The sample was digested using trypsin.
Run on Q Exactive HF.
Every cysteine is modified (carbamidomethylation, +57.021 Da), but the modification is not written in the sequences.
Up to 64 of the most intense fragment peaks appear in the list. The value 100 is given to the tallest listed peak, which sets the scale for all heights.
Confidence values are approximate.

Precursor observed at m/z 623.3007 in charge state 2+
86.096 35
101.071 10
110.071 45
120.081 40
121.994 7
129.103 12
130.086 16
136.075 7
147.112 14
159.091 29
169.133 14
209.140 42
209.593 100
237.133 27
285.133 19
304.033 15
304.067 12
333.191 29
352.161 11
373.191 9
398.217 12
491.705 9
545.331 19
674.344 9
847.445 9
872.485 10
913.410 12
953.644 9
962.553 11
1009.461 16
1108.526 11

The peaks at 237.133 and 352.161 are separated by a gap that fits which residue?
The difference is 115.028, which corresponds to aspartate (D), residue mass 115.027.

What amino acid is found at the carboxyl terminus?
That is lysine (K).

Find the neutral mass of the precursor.
By the relation M = (m/z − 1.00728) × 2, M is 1244.587 Da.

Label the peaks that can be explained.
86.096 is imm L/I | 110.071 is imm H | 120.081 is imm F | 129.103 is y1-H2O | 130.086 is y1-NH3 | 147.112 is y1 | 159.091 is imm W | 209.140 is a2 | 237.133 is b2 | 333.191 is y2 | 352.161 is b3 | 913.410 is b8 | 1009.461 is y8 | 1108.526 is y9

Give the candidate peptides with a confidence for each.
- HVDLFGEDWK	99%

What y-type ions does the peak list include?
y1, y2, y8 and y9.

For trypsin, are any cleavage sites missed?
It has none.

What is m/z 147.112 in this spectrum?
m/z 147.112 represents y1, namely the last residue (K), charge 1+.